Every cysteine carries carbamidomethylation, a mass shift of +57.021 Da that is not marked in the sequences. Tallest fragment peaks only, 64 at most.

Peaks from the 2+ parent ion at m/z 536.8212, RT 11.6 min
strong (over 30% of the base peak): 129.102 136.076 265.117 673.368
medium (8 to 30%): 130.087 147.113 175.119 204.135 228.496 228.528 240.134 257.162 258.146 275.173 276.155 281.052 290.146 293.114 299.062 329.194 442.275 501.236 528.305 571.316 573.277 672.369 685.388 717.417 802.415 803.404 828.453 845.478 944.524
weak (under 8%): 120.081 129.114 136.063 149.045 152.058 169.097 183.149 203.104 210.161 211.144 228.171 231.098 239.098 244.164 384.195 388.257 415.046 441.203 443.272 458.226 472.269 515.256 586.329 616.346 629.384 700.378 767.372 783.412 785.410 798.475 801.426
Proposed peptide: KVQTEVLQK (confidence 99%)
Molecular formula: C47H85N13O15
Precursor error: -0.9 ppm
Backbone bonds with an ion: 6 of 8
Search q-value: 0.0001
Precursor neutral mass: 1071.628 Da
Residues the ladder does not order: K1-V2, T4-E5
Fragment ions: y1-H2O = 129.102 | y1 = 147.113 | y7 = 845.478 | y1-NH3 = 130.087 | y2-NH3 = 258.146 | y7-NH3 = 828.453 | b6 = 685.388 | y2-H2O = 257.162 | y2 = 275.173 | prec-NH3(2+) = 528.305 | y6 = 717.417 | y3 = 388.257 | b2 = 228.171 | b7 = 798.475 | internal-VQTE = 458.226 | b5 = 586.329 | y4(2+) = 244.164 | b2-H2O = 210.161 | b2-NH3 = 211.144 | y6-NH3 = 700.378

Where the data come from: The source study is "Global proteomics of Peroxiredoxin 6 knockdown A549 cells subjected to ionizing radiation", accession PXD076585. The material is from Homo sapiens. Experimental condition: strain: A549; material: cells. Enzymatic digestion was performed using trypsin. Fragmentation: HCD; instrument: Orbitrap Exploris 480.